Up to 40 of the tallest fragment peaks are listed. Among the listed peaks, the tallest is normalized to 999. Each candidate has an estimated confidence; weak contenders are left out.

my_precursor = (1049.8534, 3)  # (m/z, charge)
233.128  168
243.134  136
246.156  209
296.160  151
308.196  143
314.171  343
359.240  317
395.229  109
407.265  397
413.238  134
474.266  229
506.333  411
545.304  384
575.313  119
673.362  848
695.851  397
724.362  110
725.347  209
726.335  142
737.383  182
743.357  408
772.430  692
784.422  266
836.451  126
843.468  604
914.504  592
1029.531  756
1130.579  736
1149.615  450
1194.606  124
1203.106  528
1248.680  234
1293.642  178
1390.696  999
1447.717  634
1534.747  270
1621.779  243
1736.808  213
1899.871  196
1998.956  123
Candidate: EIAVSNEPPLVVYDSSGPYTDAAVQADIAR (99%)
Molecular formula: C138H215N35O49
Precursor mass error: -0.8 ppm
Intensity explained: 93%
Backbone bonds with an ion: 22 of 29
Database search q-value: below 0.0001
Source protein: Phosphomethylpyrimidine synthase (thiC, A1B684)
Position in protein: 34-63
Neutral mass: 3146.538 Da
Order not fixed by the main ion series: E1-I2, S5-E7, P8-V11, A29-R30
What each peak is:
233.128  168 unassigned
243.134  136 b2
246.156  209 y2
296.160  151 b3-H2O
308.196  143 int(PPL)
314.171  343 b3
359.240  317 y3
395.229  109 b4-H2O
407.265  397 int(PPLV)
413.238  134 b4
474.266  229 y4
506.333  411 int(PPLVV)
545.304  384 y5
575.313  119 unassigned
673.362  848 y6
695.851  397 y13 2+
724.362  110 y14 2+
725.347  209 b7-H2O
726.335  142 b7-NH3
737.383  182 unassigned
743.357  408 b7
772.430  692 y7
784.422  266 unassigned
836.451  126 unassigned
843.468  604 y8
914.504  592 y9
1029.531  756 y10
1130.579  736 y11
1149.615  450 b11
1194.606  124 unassigned
1203.106  528 y23 2+
1248.680  234 b12
1293.642  178 y12
1390.696  999 y13
1447.717  634 y14
1534.747  270 y15
1621.779  243 y16
1736.808  213 y17
1899.871  196 y18
1998.956  123 y19

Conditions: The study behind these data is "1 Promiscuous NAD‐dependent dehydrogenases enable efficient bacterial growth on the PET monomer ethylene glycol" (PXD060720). Source species: Paracoccus denitrificans SD1. The sample: material: cells. Protein digestion was performed with trypsin. Measured on Orbitrap Exploris 480 (HCD).